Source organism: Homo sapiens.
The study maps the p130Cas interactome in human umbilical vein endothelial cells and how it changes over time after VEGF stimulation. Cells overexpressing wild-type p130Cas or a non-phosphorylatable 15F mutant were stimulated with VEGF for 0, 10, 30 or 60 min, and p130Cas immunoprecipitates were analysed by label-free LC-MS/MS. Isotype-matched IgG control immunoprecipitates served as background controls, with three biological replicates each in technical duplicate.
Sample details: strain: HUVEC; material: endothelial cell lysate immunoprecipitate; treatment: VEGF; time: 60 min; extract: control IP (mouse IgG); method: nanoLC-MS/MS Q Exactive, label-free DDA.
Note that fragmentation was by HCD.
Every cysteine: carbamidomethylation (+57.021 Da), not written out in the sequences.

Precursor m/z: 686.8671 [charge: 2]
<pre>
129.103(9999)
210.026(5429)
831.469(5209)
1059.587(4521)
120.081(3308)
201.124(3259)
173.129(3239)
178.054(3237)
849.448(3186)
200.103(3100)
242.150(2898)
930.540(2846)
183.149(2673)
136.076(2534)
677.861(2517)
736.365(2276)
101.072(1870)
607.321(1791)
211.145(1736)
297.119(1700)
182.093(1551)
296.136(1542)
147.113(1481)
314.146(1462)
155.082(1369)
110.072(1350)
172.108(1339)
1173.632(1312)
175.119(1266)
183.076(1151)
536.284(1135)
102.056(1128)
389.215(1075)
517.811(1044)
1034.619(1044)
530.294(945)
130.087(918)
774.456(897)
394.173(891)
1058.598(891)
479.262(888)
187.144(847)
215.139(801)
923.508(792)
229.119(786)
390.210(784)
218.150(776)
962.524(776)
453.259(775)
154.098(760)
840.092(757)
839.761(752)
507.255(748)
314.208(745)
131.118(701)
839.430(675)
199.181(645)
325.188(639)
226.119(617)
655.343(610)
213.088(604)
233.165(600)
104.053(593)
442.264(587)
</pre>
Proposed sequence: QANPLLEAFGNAK (confidence 0.50) or QANPILEAFGNAK (confidence 0.50)
I/L variants: identical fragment masses.
Assigned peaks (best match):
  129.103 y1-H2O
  1059.587 y10
  120.081 Imm-F
  201.124 y2-NH3
  849.448 y8
  200.103 b2
  183.149 int(PL-CO)
  677.861 prec-H2O 2+
  736.365 y7
  101.072 a1
  607.321 y6
  211.145 int(PL)
  297.119 b3-NH3
  182.093 b2-H2O
  296.136 b3-H2O
  147.113 y1
  314.146 b3
  172.108 a2
  1173.632 y11
  183.076 b2-NH3
  536.284 y5
  102.056 Imm-E
  389.215 y4
  530.294 y10 2+
  130.087 y1-NH3
  394.173 b4-NH3
  218.150 y2
  962.524 y9
  507.255 b5-NH3
  325.188 int(NPL)